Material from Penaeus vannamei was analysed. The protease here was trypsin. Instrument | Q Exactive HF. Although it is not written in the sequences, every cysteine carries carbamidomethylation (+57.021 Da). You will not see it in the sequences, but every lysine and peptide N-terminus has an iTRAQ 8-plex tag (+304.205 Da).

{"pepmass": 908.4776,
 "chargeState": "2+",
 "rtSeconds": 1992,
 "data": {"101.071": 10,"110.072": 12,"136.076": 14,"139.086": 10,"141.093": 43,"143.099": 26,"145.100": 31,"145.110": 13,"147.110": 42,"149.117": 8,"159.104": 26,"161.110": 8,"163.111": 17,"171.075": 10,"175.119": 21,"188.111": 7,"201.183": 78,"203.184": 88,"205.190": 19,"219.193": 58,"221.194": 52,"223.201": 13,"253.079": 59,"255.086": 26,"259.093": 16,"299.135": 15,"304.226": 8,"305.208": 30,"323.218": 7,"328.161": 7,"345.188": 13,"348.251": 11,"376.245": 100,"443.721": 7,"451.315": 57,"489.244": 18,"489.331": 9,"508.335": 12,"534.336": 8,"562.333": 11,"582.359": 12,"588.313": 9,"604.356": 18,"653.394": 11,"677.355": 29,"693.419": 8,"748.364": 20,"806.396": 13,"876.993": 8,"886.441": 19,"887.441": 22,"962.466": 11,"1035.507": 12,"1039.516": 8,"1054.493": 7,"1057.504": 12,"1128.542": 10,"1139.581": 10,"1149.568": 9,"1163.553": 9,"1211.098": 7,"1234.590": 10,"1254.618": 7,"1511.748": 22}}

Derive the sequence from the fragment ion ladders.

Neutral precursor mass: 1814.941 Da, from m/z 908.4776 at charge 2+.

The y ions, taken from the C-terminus, build up from water plus a proton (19.018):
y1 451.315: +432.297 = K(+304.21)
y2 582.359: +131.044 = M
y3 653.394: +71.035 = A
y? 1254.618: +601.224 = a stretch that the mass alone does not identify
What remains between the final y ion and the whole peptide (MH+)? 561.33 = maybe A + W, after taking off the terminal +304.21; order not shown

b ions read from the N-terminal end; the starting point is a proton (1.007):
b1 376.245: +375.238 = A with the terminal +304.21
b2 562.333: +186.088 = W
b3 677.355: +115.022 = D
b4 806.396: +129.041 = E
b6 1035.507: +229.111 = maybe Q + T; order not shown
b7 1163.553: +128.046 = Q
b8 1234.590: +71.037 = A
Delta mass, final b ion to full peptide (MH+ minus water): 563.35 = maybe K(+304.21) + M; order not shown

What the steps support is AWDE<229.111>QAMK; they leave the rest open.

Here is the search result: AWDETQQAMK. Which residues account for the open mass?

229.111: TQ, 229.106 by calculation
The whole peptide comes to 1814.945 Da, against 1814.941 measured.

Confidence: confident
Assignments: Imm-Q (101.071), int(QQA) (328.161), a1 (348.251), b1 (376.245), y1 (451.315), a2 (534.336), b2 (562.333), y2 (582.359), y3 (653.394), b3 (677.355), b4 (806.396), b6 (1035.507), y7 (1139.581), b7 (1163.553), b8 (1234.590), y8 (1254.618)